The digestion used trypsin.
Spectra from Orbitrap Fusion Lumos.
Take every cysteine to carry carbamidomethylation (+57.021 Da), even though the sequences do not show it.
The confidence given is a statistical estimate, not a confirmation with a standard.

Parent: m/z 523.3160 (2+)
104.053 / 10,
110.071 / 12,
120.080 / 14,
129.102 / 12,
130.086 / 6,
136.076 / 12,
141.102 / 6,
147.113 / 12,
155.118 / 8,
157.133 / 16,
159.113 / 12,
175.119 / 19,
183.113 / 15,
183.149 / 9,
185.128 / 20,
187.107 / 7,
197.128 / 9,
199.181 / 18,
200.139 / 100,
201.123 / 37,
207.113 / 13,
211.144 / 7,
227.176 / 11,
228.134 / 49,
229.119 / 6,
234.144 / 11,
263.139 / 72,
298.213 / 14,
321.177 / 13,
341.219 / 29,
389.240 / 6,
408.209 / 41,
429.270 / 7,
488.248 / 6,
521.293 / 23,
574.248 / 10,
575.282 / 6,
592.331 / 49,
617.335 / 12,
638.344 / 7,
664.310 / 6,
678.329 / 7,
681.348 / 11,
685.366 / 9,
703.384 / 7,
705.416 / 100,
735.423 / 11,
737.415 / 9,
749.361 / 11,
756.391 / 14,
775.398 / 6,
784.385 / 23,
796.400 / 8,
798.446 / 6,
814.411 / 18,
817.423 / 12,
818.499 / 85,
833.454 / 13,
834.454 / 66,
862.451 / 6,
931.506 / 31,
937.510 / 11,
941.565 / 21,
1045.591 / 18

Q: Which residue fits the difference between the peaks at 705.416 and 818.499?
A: The difference is 113.083, which corresponds to leucine or isoleucine (L/I), residue mass 113.084.

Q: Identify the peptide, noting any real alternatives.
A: NLILAISSSK (99%)

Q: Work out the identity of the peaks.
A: [(129.102, "y1-18"), (130.086, "y1-17"), (147.113, "y1"), (183.113, "internal IS-18"), (199.181, "internal LI-28"), (200.139, "a2"), (201.123, "internal IS"), (227.176, "internal LI"), (228.134, "b2"), (234.144, "y2"), (321.177, "y3"), (341.219, "b3"), (408.209, "y4"), (521.293, "y5"), (592.331, "y6"), (705.416, "y7"), (818.499, "y8")]
Likely co-fragmented peptide: IAIAEM(+15.99)INR [z=2] - y1 175.119, b2 185.128, b3 298.213, y5 678.329, y6 749.361, y7 862.451